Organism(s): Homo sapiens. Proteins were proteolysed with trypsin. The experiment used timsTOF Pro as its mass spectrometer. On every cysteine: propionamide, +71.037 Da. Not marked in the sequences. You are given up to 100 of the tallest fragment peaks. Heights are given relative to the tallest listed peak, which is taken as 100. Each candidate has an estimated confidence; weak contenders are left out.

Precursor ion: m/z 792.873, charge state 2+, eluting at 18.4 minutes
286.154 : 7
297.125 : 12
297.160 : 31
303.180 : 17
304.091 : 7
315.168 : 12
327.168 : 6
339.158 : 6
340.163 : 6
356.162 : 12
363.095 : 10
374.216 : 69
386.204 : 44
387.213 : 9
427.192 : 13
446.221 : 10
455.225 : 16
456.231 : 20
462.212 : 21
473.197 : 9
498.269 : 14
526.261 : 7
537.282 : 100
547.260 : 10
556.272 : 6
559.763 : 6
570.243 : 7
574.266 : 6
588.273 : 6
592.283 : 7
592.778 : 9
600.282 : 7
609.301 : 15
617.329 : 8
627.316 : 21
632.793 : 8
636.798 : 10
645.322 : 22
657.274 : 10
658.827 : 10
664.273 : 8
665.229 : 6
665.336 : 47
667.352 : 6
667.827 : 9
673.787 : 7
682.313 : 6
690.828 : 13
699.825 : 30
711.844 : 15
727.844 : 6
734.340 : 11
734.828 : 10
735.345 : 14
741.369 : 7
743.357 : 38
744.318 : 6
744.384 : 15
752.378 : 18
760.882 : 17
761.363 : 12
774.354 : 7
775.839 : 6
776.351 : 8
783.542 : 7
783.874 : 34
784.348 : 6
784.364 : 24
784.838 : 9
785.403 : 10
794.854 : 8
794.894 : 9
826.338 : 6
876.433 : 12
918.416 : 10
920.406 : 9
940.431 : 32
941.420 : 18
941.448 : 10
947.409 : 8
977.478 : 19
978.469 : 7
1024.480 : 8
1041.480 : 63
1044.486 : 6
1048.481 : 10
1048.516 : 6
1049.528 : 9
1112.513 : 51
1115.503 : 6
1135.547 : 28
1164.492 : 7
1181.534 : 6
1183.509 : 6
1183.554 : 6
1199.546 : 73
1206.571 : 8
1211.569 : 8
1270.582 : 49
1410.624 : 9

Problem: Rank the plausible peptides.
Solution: VSQASATM[Oxidation]QQYAQR
Estimated confidence: very high

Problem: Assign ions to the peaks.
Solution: y2-NH3 at 286.154, b3-H2O at 297.160, y2 at 303.180, b3 at 315.168, y3 at 374.216, b4 at 386.204, b5-H2O at 455.225, y7-NH3^2 at 462.212, b6-H2O at 526.261, y4 at 537.282, y10^2 at 600.282, a7 at 617.329, b7-H2O at 627.316, b7 at 645.322, y5 at 665.336, y12-CH4SO^2 at 667.827, y12-H2O^2 at 690.828, y12^2 at 699.825, y13-H2O^2 at 734.340, y13-NH3^2 at 734.828, parent-CH4SO^2 at 760.882, b8-H2O at 774.354, parent-H2O^2 at 783.874, parent-NH3^2 at 784.364, y7-CH4SO at 876.433, b9 at 920.406, y7 at 940.431, y8-CH4SO at 977.478, y8 at 1041.480, b10 at 1048.481, y9-CH4SO at 1048.516, y9 at 1112.513, y10-CH4SO at 1135.547, y10-H2O at 1181.534, y10 at 1199.546, y11 at 1270.582, b13 at 1410.624

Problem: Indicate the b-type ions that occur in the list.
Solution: b3, b4, b7, b9, b10 and b13.

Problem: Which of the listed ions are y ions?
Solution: y2, y3, y4, y5, y7, y8, y9, y10, y11 and y12.

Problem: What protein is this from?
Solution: Oxidation resistance protein 1 (OXR1, Q8N573), residues 572 to 585.

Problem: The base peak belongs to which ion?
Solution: m/z 537.282 corresponds to y4, i.e. the last 4 residues (YAQR), charge 1+.